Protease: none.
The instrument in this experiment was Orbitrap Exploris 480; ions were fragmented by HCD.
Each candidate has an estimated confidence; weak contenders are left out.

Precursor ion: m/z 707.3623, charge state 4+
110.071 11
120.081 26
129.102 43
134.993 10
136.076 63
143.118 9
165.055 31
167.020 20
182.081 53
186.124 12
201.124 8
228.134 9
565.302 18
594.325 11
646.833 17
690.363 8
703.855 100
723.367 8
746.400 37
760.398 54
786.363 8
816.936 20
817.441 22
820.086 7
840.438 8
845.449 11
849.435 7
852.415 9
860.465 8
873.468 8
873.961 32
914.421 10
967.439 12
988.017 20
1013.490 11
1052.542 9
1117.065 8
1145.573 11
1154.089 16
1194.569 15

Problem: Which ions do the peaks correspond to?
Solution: y1 at 182.081; y6 at 594.325; y7 at 723.367; y8 at 852.415; y9 at 967.439; y12 at 1194.569; b8^2+ at 565.302; b9^2+ at 646.833; b10^2+ at 703.855; b11^2+ at 760.398; b12^2+ at 816.936; b13^2+ at 845.449; b14^2+ at 873.961; b16^2+ at 988.017; b17^2+ at 1052.542; b18^2+ at 1117.065; b19^2+ at 1145.573; internal GK at 186.124; internal NI at 228.134; Imm-F at 120.081; Imm-Y at 136.076; b12^2+ iso1 at 817.441

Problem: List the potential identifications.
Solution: RRFFPYYVYNIIGGLDEEGKGAVY, confident

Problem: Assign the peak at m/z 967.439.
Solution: m/z 967.439 is y9: the last 9 residues (DEEGKGAVY), charge 1+.